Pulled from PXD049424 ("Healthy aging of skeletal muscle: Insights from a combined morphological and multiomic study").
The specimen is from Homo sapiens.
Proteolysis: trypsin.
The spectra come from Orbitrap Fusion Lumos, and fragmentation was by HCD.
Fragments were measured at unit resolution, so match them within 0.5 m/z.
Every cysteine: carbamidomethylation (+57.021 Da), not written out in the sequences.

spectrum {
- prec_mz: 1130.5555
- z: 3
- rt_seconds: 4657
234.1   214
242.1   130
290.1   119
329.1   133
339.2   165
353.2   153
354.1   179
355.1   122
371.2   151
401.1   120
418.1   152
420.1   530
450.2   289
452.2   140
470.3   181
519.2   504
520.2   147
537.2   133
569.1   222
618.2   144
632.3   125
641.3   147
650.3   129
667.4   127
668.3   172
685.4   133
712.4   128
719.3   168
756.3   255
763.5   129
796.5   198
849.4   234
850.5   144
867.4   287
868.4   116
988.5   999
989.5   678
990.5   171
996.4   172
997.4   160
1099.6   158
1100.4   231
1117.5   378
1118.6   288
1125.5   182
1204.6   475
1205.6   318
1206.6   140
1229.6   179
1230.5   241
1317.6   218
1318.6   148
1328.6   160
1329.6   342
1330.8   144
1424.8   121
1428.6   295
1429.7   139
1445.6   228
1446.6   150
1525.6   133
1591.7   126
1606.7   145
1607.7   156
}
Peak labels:
234.1 → y2
420.1 → y3
450.2 → b4-18
519.2 → y4
520.2 → y4 isotope
537.2 → b5-18
618.2 → y5
650.3 → b6-18
668.3 → b6
719.3 → y6
796.5 → b7
849.4 → b8-18
850.5 → b8-18 isotope
867.4 → b8
868.4 → b8 isotope
988.5 → y9
989.5 → y9 isotope
996.4 → b9
1099.6 → y10-18
1117.5 → y10
1118.6 → y10 isotope
1125.5 → b10
1204.6 → y11
1205.6 → y11 isotope
1317.6 → y12
1318.6 → y12 isotope
1525.6 → y28(2+)
1606.7 → y14
1607.7 → y14 isotope
Proposed sequence: EPLQSLQAEEGSTATLQCELSEPTATVVWSK
Estimated confidence: very strong
Formula: C145H233N37O54S
Error: +3.0 ppm
Intensity explained: 57%
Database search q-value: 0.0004
Source protein: Obscurin (OBSCN, Q5VST9)
Taxon: Homo sapiens